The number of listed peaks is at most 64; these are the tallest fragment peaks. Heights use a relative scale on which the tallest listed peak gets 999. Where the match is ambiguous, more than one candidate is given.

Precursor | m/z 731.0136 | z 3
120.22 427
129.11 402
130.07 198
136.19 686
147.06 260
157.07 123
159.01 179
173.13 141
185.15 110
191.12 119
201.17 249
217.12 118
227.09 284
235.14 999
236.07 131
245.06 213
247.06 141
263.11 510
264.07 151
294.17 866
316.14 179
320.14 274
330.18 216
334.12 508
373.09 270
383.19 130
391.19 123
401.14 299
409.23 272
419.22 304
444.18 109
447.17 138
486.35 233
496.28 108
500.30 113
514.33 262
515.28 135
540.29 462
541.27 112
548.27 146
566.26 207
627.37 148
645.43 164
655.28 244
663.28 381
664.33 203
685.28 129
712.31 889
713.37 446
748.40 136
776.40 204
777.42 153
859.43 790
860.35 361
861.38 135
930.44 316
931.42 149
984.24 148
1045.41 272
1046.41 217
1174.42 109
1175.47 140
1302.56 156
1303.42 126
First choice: YVALTDILGAEDAFGDMDFK
ID confidence: 99%
Mods: none; Precursor error: -0.1 ppm; Matched intensity: 69%; Bond coverage: 17 of 19; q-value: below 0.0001; Residues the ladder does not order: Y1-V2, G9-A10
Identified fragments:
| m/z | ion |
|---|---|
| 120.22 | Imm-F |
| 129.11 | y1-H2O+ |
| 136.19 | Imm-Y |
| 147.06 | y1+ |
| 235.14 | a2+ |
| 245.06 | b2-H2O+ |
| 263.11 | b2+ |
| 294.17 | y2+ |
| 316.14 | b3-H2O+ |
| 334.12 | b3+ |
| 391.19 | y3-H2O+ |
| 409.23 | y3+ |
| 419.22 | a4+ |
| 447.17 | b4+ |
| 500.30 | b10-H2O++ |
| 540.29 | y4+ |
| 541.27 | y4+ iso1 |
| 548.27 | b5+ |
| 655.28 | y5+ |
| 663.28 | b6+ |
| 664.33 | b6+ iso1 |
| 712.31 | y6+ |
| 713.37 | y6+ iso1 |
| 748.40 | a7+ |
| 776.40 | b7+ |
| 859.43 | y7+ |
| 860.35 | y7+ iso1 |
| 930.44 | y8+ |
| 931.42 | y8+ iso1 |
| 1045.41 | y9+ |
| 1046.41 | y9+ iso1 |
| 1174.42 | y10+ |
| 1302.56 | y12+ |
| 1303.42 | y12+ iso1 |

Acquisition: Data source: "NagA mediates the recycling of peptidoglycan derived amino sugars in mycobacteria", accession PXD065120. The sample is from Mycolicibacterium smegmatis. Sample conditions: material: whole cells; medium: Middlebrook 7H9; time: mid-exponential phase (OD600 0.8); genotype: nagA deletion mutant. Digestion enzyme: trypsin. Acquisition instrument: Orbitrap Fusion. MS2 resolution: low (0.5 m/z tolerance).